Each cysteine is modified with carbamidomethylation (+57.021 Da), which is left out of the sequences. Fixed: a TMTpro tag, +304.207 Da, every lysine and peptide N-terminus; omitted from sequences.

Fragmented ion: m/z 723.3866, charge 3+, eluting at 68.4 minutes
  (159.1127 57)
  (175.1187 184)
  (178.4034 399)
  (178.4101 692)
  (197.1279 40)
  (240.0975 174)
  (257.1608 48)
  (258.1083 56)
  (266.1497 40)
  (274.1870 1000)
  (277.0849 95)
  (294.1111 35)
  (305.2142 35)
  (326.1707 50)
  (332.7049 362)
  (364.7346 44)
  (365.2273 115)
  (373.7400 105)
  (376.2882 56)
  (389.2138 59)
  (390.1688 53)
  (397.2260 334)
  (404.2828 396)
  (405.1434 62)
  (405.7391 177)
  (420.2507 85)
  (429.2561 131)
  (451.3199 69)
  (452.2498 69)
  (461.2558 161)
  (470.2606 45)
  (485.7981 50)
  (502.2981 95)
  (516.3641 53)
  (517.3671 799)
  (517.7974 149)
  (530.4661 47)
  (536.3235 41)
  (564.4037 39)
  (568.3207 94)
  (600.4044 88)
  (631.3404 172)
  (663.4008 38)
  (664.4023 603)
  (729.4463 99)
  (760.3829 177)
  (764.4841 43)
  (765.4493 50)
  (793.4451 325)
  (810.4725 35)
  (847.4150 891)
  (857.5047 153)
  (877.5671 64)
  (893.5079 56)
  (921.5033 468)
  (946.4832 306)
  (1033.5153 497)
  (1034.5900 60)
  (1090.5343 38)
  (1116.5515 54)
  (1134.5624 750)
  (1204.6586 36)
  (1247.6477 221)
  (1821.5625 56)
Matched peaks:
175.1187 y1 +R
274.1870 y2 +V
389.2138 y3 +D
502.2981 y4 +L
631.3404 y5 +E
760.3829 y6 +E
847.4150 y7 +S
946.4832 y8 +V
1033.5153 y9 +S
1134.5624 y10 +T
1247.6477 y11 +L
404.2828 b1 +V
517.3671 b2 +L
664.4023 b3 +M(ox)
793.4451 b4 +E
921.5033 b5 +Q
1034.5900 b6 +L
257.1608 y2-NH3
1116.5515 y10-H2O
600.4044 b3-CH4SO
729.4463 b4-CH4SO
857.5047 b5-CH4SO
1204.6586 b8-H2O
376.2882 a1
765.4493 a4
893.5079 a5
240.0975 int. EQ-H2O
258.1083 int. EQ
277.0849 int. M(ox)E
390.1688 int. LM(ox)E
405.1434 int. M(ox)EQ
305.2142 whole tag
Likeliest peptide: VLM(ox)EQLTSVSEELDVR
Assignment confidence: almost certain, 99%
Modifications: oxidation on M3 | Elemental formula: C86[13C]7H159N21[15N]2O33S | Precursor mass error: +0.6 ppm | Intensity explained: 68% | Cleavages seen: 15 of 15 | Protein match: Unconventional myosin-Va (MYO5A, Q9Y4I1) | Taxon: Homo sapiens | Stretches of unproven order: none

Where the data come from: The origin of the sample is Homo sapiens. Proteins were digested with trypsin. Acquired on Orbitrap Fusion Lumos with HCD.